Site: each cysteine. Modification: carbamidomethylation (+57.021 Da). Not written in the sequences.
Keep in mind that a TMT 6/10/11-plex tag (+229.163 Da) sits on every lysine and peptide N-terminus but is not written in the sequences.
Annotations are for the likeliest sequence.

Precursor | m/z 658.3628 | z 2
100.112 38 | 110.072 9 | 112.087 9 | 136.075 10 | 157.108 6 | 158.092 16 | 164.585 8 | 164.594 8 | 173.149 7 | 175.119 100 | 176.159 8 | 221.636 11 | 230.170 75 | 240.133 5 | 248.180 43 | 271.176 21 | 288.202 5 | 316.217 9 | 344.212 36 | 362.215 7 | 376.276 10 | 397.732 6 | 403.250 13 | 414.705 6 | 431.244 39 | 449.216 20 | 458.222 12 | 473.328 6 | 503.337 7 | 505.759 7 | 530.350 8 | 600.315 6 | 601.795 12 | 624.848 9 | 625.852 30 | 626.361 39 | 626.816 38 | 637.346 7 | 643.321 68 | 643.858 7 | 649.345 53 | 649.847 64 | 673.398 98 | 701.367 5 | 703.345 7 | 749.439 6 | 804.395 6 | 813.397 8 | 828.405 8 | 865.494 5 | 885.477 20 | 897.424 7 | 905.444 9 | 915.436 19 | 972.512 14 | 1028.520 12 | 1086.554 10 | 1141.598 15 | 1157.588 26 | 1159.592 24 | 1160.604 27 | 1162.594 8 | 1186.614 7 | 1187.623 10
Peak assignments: Imm-R-NH3 (112.087); y1-H2O (157.108); y1-NH3 (158.092); y1 (175.119); whole tag (230.170); y2-NH3 (271.176); y2 (288.202); a1 (316.217); b1 (344.212); a2 (403.250); b2 (431.244); b4 (643.321); precursor-NH3^2+ (649.847); y6 (673.398); b6 (828.405); y8 (885.477); b7-H2O (897.424); b7 (915.436); y9 (972.512); b8 (1028.520); b9 (1141.598)
Peptide candidates:
  NSPDGQSILR (prob. 99%)
Mods: only the fixed ones
Monoisotopic mass: 1314.7095 Da
Error: +1.2 ppm
Bond coverage: 7 of 9
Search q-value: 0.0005
Neutral mass: 1314.711 Da
Order taken from the database: P3-D4, G5-Q6

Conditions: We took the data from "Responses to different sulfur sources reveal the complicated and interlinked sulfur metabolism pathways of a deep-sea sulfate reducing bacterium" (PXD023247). Material from Oceanidesulfovibrio marinus was analysed. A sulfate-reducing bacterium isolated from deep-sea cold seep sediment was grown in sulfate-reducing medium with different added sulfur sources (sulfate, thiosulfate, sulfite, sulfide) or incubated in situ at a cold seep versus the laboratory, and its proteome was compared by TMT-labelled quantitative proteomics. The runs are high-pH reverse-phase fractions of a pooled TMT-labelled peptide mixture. Experimental condition: run type: fraction series; strain: CS1; material: cells. enzyme=trypsin. Which instrument and fragmentation? Q Exactive Plus and HCD.